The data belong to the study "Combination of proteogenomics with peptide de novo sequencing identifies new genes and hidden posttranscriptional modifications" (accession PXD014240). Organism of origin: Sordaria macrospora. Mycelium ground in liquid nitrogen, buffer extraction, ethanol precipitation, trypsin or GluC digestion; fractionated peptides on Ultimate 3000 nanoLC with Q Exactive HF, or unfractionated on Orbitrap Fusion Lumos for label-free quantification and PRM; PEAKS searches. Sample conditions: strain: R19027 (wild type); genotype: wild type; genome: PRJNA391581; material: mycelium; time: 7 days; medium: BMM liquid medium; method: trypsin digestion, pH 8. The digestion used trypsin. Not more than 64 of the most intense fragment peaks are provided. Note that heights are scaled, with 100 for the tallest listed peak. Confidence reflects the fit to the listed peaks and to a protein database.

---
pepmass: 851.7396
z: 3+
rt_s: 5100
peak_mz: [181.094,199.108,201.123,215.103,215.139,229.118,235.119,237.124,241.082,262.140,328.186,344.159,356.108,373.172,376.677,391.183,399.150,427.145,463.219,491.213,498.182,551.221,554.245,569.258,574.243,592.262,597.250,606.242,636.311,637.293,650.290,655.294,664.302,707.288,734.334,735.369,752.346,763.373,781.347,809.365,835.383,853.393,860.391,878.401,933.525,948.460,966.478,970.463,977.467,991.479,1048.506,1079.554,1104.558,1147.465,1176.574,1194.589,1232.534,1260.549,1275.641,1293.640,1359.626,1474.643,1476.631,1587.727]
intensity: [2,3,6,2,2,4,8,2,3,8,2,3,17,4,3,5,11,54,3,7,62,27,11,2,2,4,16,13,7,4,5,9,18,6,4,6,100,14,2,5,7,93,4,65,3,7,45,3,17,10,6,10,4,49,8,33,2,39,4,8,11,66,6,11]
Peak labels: 199.108 [int. TP], 201.123 [int. DL-CO], 215.103 [int. VD], 215.139 [int. LT], 229.118 [int. DL], 235.119 [int. PH], 241.082 [b2], 262.140 [y2], 328.186 [int. DLV], 356.108 [b3], 373.172 [y3-H2O], 376.677 [y6^2+], 391.183 [y3], 399.150 [a4], 427.145 [b4], 463.219 [int. TPTY], 491.213 [int. PTYE], 498.182 [b5], 551.221 [int. PHSND], 554.245 [y4], 569.258 [a6], 597.250 [b6], 606.242 [int. PTYED], 655.294 [y5], 664.302 [int. PHSNDL], 734.334 [y6-H2O], 752.346 [y6], 835.383 [y7-H2O], 853.393 [y7], 948.460 [y8-H2O], 966.478 [y8], 970.463 [y17-NH3^2+], 991.479 [b19-H2O^2+], 1079.554 [y9], 1147.465 [b11], 1176.574 [y10-H2O], 1194.589 [y10], 1260.549 [b12], 1275.641 [y11-H2O], 1359.626 [b13], 1474.643 [b14], 1587.727 [b15]
Proposed peptide: (-17.03)-QEDAAVPHSNDLVDLLTPTYEDK (near certain, 99%)
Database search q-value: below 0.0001
Taxon: Sordaria macrospora
Neutral mass: 2552.197 Da
Stretches of unproven order: Q1-E2, P7-D11, D22-K23